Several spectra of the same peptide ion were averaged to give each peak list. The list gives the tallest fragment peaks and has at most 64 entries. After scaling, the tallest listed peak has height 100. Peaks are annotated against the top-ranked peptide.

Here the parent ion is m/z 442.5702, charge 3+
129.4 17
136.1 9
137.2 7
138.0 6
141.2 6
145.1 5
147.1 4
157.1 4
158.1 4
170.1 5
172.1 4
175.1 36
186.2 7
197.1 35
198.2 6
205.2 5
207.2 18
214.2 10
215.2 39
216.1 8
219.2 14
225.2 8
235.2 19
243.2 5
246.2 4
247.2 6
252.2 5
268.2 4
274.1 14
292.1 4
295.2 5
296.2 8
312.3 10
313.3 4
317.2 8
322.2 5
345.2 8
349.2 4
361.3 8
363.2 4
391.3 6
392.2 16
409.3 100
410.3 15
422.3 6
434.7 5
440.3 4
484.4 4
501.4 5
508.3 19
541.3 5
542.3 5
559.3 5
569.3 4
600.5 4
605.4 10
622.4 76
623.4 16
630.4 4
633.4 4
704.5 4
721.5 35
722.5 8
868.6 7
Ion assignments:
y3 409.3
y5 622.4
a2 215.2
y1 175.1
y6 721.5
y4 508.3
y5+i 623.4
y3-NH3 392.2
y3+i 410.3
y2 312.3
b6 605.4
y6^2 361.3
b3-H2O 296.2
y6+i 722.5
b2-H2O 225.2
y7 868.6
y3-H2O 391.3
y2-NH3 295.2
y3^2 205.2
b2 243.2
b7 704.5
b5-H2O 440.3
First choice: ELAGSFVNVPHR
How sure: 0.99
Runners-up: none close
Modified residues: none | Intensity explained: 59%

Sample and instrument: Sample species: Zea mays. Fragmentation method: HCD. MS2 resolution: low (0.5 m/z tolerance).